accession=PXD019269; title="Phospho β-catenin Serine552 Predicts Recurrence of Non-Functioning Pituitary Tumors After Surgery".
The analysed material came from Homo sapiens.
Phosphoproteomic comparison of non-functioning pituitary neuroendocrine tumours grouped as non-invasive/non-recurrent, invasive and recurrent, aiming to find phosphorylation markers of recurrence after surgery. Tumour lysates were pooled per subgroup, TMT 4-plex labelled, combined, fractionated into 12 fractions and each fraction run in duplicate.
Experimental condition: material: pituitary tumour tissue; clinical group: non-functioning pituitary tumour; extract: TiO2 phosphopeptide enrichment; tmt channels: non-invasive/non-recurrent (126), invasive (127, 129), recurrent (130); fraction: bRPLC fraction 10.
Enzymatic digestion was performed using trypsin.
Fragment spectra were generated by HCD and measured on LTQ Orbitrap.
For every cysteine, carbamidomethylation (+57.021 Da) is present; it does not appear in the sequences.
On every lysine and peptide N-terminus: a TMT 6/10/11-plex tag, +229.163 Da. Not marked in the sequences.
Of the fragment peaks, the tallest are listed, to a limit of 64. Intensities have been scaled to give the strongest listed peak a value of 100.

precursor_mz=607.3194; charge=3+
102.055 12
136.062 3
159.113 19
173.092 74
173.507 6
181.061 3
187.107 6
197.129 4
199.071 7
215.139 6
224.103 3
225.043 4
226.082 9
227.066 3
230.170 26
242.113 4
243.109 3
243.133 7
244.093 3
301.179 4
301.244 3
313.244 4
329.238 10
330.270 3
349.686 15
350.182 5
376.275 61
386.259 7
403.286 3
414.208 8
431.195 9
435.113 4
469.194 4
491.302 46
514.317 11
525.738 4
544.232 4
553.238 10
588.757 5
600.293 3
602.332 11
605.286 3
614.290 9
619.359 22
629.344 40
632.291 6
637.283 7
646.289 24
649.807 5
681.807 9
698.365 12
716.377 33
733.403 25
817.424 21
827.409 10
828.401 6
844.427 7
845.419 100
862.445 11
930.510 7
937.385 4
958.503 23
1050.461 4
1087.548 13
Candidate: VGQDSELENQDK (very high, 99%)
Mods: only the fixed ones; Formula: C70[13C]8H128N18[15N]2O29; Calculated mass: 1818.9365 Da; Precursor mass error: -0.1 ppm; Matched intensity: 63%; Cleavages seen: 11 of 11; Measured neutral mass: 1818.936 Da; Order taken from the database: none
Labelled peaks:
mz,ion
845.42,b6
376.28,y1
491.30,y2
629.34,b4
716.38,b5
230.17,whole tag
733.40,y4
958.50,b7
619.36,y3
817.42,a6
1087.55,b8
102.06,imm. E
698.37,b5-H2O
514.32,b3
862.45,y5
602.33,y3-NH3
329.24,b1
827.41,b6-H2O
386.26,b2
243.13,int EL
930.51,a7
215.14,int EL-CO
301.18,y3-H2O²⁺
244.09,int QD
301.24,a1
243.11,int NQ